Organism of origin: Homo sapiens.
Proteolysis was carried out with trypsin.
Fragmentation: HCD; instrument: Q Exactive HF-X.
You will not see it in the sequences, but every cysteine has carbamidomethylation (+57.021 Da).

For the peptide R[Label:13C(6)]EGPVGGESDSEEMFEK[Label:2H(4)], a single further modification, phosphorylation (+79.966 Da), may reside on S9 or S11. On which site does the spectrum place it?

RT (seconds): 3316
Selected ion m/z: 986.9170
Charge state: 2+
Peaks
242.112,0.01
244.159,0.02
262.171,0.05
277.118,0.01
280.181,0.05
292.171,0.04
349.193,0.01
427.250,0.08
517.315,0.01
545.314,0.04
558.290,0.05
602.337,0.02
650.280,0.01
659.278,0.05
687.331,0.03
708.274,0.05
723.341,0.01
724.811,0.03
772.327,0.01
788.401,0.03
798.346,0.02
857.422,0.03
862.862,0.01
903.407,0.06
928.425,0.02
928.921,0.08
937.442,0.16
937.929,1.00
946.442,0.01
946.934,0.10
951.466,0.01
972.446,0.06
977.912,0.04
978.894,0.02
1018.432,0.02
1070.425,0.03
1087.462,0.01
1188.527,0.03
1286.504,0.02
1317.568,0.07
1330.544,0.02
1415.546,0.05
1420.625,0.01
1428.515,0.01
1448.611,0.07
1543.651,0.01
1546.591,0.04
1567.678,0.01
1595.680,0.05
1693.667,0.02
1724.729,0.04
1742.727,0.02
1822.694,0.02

It is S9, and not S11, that fits y7 at 903.407, y8 at 1018.432 and b10 at 1070.425. The peptide is R[Label:13C(6)]EGPVGGES[Phospho]DSEEMFEK[Label:2H(4)], with the modification on S9.

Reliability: confident, 99%
Assignments:
m/z 262.171: y2-H2O
m/z 277.118: int. FE
m/z 280.181: y2
m/z 292.171: b2
m/z 349.193: b3
m/z 427.250: y3
m/z 517.315: a5
m/z 545.314: b5
m/z 558.290: y4
m/z 602.337: b6
m/z 687.331: y5
m/z 708.274: b13++
m/z 724.811: b14-H3PO4++
m/z 788.401: b8
m/z 798.346: b15-H3PO4++
m/z 857.422: b9-H3PO4
m/z 862.862: b16-H3PO4++
m/z 903.407: y7
m/z 937.929: prec-H3PO4++
m/z 972.446: b10-H3PO4
m/z 977.912: prec-H2O++
m/z 1018.432: y8
m/z 1070.425: b10
m/z 1087.462: y9-H3PO4
m/z 1188.527: b12-H3PO4
m/z 1286.504: b12
m/z 1317.568: b13-H3PO4
m/z 1330.544: y12-H3PO4
m/z 1415.546: b13
m/z 1428.515: y12
m/z 1448.611: b14-H3PO4
m/z 1546.591: b14
m/z 1595.680: b15-H3PO4
m/z 1693.667: b15
m/z 1724.729: b16-H3PO4
m/z 1822.694: b16